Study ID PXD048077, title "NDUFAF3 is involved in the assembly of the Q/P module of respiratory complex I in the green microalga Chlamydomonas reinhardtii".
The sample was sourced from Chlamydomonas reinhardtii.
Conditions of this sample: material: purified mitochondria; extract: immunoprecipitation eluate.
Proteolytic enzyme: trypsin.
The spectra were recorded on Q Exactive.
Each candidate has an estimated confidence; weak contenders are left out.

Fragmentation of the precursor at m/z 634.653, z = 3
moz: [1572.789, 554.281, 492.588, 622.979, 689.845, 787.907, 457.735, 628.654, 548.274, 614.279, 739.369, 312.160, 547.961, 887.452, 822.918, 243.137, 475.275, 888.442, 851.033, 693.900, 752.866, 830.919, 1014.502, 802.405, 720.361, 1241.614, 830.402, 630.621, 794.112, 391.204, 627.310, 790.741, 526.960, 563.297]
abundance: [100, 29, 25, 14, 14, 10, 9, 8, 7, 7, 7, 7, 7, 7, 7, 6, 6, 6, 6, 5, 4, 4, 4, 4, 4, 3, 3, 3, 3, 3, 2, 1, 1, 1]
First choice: ELSPPPQAGHPASASAAASR
Confidence: 90%
PTMs: none; Chemical formula: C80H128N26O28; Matched intensity: 48%; Cleavages seen: 5 of 19; Source protein: Tr-type G domain-containing protein (CHLRE_08g376800v5, A0A2K3DHR8); Measured neutral mass: 1900.937 Da
Labelled peaks: 243.137 = b2; 312.160 = b3-H2O; 628.654 = precursor-H2O(3+); 689.845 = y15(2+); 720.361 = y8; 802.405 = b8-H2O; 830.402 = y18(2+); 888.442 = y10; 1014.502 = b10; 1572.789 = y17